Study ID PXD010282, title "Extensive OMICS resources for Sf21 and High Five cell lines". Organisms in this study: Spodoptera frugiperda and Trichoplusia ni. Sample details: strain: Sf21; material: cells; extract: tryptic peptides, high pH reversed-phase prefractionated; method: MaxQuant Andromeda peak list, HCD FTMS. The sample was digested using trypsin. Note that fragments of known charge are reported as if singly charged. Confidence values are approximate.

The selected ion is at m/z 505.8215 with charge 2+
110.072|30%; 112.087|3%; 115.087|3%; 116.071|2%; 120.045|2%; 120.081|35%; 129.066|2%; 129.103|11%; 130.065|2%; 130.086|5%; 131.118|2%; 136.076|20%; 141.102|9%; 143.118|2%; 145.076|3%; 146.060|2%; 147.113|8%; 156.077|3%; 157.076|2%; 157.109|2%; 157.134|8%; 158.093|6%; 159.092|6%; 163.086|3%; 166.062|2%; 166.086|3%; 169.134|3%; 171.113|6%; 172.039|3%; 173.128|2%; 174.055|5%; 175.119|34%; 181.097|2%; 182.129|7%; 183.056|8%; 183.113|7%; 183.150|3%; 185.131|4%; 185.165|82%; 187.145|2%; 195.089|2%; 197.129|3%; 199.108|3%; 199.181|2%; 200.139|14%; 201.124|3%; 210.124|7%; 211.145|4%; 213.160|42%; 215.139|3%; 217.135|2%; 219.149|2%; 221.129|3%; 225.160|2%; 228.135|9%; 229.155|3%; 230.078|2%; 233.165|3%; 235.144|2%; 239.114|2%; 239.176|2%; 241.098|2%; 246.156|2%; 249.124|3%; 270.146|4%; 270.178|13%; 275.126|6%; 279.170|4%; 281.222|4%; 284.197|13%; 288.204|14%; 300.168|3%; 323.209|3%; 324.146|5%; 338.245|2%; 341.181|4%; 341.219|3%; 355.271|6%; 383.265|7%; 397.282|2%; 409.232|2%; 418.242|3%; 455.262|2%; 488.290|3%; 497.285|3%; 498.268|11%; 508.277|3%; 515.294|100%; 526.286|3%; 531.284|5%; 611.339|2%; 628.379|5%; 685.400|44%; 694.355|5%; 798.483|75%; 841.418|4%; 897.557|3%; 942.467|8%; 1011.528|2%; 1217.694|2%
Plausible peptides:
1. LVLGIPTAAR [0.99]
Precursor mass error: +0.0 ppm
Matched intensity: 56%
Protein: Chitinase-like protein EN03 isoform X1 (LOC118276216, A0A9R0E826)
Taxon: Spodoptera frugiperda
Neutral mass: 1009.628 Da
Residues the ladder does not order: T7-A8
Assignments: 112.087 [immonium R-NH3], 143.118 [int(LG-CO)], 157.109 [y1-H2O], 158.093 [y1-NH3], 171.113 [int(LG)], 175.119 [y1], 181.097 [int(PT-H2O)], 183.150 [int(IP-CO)], 185.165 [a2], 199.108 [int(PT)], 211.145 [int(IP)], 213.160 [b2], 246.156 [y2], 270.146 [int(PTA)], 284.197 [int(LGI)], 300.168 [y3-NH3], 341.181 [int(PTAA)], 355.271 [a4], 383.265 [b4], 418.242 [y4], 497.285 [y5-H2O], 498.268 [y5-NH3], 515.294 [y5], 628.379 [y6], 685.400 [y7], 798.483 [y8], 897.557 [y9]